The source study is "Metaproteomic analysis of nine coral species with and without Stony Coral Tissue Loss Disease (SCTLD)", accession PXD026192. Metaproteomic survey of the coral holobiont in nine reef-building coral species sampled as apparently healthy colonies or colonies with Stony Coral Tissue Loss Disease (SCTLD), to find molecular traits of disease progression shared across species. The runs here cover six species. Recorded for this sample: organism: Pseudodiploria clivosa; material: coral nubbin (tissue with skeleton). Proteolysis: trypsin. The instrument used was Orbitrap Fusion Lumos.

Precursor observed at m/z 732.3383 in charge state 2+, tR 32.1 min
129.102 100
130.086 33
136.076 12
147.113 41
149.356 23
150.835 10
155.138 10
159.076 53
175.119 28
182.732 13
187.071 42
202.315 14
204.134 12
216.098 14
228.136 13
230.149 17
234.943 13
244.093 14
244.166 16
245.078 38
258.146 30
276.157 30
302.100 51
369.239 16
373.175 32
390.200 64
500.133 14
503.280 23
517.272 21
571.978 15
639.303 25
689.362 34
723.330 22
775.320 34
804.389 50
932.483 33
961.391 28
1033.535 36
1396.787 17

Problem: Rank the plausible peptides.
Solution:
- DADETKN(deam)WINEK 99%

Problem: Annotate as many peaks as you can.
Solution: y1-18 129.102, y3 390.200, a2 159.076, b3 302.100, y6 804.389, b2 187.071, y1 147.113, internal DE 245.078, y8 1033.535, b7 775.320, y5 689.362, y1-17 130.086, y7 932.483, y3-17 373.175, y2-18 258.146, y2 276.157, b8 961.391, y10(2+) 639.303, y4 503.280, parent-18(2+) 723.330, y8(2+) 517.272, internal TK 230.149, internal NE 244.093, internal NE-28 216.098, internal IN 228.136